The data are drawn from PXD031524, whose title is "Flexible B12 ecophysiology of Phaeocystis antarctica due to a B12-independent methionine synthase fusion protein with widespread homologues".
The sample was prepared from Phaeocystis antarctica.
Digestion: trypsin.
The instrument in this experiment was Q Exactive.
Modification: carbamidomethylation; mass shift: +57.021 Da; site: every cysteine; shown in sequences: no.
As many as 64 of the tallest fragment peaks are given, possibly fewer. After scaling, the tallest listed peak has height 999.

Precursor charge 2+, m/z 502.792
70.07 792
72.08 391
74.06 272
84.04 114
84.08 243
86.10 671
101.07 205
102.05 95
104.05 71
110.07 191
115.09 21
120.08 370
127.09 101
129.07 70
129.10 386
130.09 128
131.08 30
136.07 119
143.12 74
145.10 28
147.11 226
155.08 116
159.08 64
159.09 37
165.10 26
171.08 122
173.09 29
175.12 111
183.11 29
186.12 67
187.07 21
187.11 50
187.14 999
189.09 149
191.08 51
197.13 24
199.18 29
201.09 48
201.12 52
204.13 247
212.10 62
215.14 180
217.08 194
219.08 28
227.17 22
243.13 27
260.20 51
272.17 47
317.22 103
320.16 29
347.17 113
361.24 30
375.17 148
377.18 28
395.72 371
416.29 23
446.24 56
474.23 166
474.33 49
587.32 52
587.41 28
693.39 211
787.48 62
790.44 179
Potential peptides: {"TLPGGYVLGK": "99%"}
PTMs: none
Cleavages seen: 6 of 9
Neutral mass: 1003.569 Da
Stretches of unproven order: T1-L2, G4-Y6
Annotated peaks: 187.14 is a2; 70.07 is immonium P; 86.10 is immonium L/I; 72.08 is immonium V; 129.10 is y1-H2O; 395.72 is y8(2+); 74.06 is a1; 204.13 is y2; 84.08 is immonium K-NH3; 147.11 is y1; 693.39 is y7; 215.14 is b2; 790.44 is y8; 474.23 is internal PGGYV; 375.17 is internal PGGY; 130.09 is y1-NH3; 136.07 is immonium Y; 155.08 is internal PG; 317.22 is y3; 127.09 is internal PG-CO; 186.12 is y2-H2O; 212.10 is internal PGG; 587.32 is internal PGGYVL; 187.11 is y2-NH3; 320.16 is internal GYV; 377.18 is internal GGYV; 197.13 is b2-H2O; 416.29 is y4